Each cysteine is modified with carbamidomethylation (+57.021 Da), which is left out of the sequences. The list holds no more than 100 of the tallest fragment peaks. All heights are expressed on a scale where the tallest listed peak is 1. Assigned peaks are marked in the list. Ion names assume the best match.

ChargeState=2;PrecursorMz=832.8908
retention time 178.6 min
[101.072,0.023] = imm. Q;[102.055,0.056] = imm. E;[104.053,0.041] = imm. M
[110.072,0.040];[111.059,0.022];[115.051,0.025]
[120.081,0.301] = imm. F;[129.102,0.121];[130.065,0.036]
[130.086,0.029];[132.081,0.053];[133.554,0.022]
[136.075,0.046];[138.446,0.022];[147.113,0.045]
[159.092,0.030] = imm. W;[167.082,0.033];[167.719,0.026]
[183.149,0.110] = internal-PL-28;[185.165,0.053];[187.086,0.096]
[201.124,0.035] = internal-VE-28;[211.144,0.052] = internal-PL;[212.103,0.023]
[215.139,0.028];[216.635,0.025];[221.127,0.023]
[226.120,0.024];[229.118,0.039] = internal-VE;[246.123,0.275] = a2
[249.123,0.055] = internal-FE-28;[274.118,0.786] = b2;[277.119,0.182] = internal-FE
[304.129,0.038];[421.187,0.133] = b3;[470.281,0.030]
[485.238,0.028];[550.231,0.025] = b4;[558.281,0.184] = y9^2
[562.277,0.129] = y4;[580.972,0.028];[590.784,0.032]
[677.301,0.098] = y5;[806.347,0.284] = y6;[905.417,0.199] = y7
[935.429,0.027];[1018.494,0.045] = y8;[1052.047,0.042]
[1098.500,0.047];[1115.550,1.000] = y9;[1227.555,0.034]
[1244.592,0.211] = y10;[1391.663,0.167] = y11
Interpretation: SWFEPLVEDMQRQ
Est. probability: 99%
Modified residues: none; Elemental formula: C74H109N19O23S; Explained intensity: 80%; Species: Homo sapiens; Precursor neutral mass: 1663.767 Da; Residues whose order the peaks leave open: S1-W2, M10-Q13

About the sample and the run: The sample comes from Homo sapiens. Experimental condition: method: Q Exactive, LC-MS/MS. Fragmentation = HCD.